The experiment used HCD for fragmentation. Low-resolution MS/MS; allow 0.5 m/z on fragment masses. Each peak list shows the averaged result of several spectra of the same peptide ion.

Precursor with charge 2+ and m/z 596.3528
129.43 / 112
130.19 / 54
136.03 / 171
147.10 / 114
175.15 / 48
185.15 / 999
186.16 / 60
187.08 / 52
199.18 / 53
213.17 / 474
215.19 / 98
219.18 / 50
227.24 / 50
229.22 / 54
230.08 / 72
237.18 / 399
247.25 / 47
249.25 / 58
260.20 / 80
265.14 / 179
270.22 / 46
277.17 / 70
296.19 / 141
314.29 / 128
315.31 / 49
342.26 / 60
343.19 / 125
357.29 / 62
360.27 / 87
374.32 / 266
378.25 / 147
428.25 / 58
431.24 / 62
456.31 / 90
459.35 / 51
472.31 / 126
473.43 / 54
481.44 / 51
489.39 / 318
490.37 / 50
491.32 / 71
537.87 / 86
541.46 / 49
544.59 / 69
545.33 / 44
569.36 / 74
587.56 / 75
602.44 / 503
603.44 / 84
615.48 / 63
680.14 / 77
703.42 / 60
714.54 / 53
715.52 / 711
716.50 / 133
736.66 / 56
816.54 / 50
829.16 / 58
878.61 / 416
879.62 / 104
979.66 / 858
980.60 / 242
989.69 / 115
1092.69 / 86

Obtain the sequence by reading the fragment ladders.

The precursor, m/z 596.3528 with charge state 2+, has neutral mass 1190.691 Da.

Starting from water plus a proton (19.018), the y series reads from the C-terminus:
y1 147.10: +128.08 = K/Q
y2 260.20: +113.10 = L/I
y3 374.32: +114.12 = N
y4 489.39: +115.07 = D
y5 602.44: +113.05 = L/I
y6 715.52: +113.08 = L/I
y7 878.61: +163.09 = Y
y8 979.66: +101.05 = T
y9 1092.69: +113.03 = L/I
Subtract the last y ion from the whole peptide (MH+): 99.01 = V

b ladder, starting at 1.007 for a proton, read from the N-terminus:
b2 213.17: +212.16 = a gap that may be D + P, or L/I + V (this step gives no order)
b3 314.29: +101.12 = T
b(n) 703.42: +389.13 = residues left unassigned

The matching sequence is VLTYLIDNLK, which has a calculated mass of 1190.691 Da. Caveat: nothing in these steps tells L from I or K from Q.

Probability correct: 99%
Peaks accounted for:
imm. Y: 136.03
y1: 147.10
a2: 185.15
b2: 213.17
y2: 260.20
b3-H2O: 296.19
b3: 314.29
y3-NH3: 357.29
y3: 374.32
b4-H2O: 459.35
y4-NH3: 472.31
y4-NH3 iso1: 473.43
y4: 489.39
y9-H2O^2: 537.87
precursor-H2O^2: 587.56
y5: 602.44
y5 iso1: 603.44
b6: 703.42
y6: 715.52
y6 iso1: 716.50
y7: 878.61
y7 iso1: 879.62
y8: 979.66
y8 iso1: 980.60
y9: 1092.69